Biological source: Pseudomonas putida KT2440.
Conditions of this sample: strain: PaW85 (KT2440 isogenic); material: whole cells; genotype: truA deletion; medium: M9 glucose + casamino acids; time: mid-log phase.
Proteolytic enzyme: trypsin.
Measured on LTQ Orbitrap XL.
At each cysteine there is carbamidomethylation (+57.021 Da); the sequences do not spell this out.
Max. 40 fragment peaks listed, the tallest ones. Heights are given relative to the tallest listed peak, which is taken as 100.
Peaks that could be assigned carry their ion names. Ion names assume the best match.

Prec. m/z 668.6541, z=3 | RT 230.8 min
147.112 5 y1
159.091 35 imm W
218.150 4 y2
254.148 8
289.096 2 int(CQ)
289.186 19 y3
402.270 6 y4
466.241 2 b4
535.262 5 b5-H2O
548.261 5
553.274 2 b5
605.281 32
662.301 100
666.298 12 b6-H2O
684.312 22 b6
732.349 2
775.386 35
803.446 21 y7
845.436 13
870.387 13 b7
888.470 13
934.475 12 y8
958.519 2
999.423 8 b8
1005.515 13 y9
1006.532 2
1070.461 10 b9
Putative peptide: HSQLSMWEAMCQLIAAK (confidence 50%); HSQLSMWEAMCQLLAAK (confidence 50%)
Precursor neutral mass: 2002.940 Da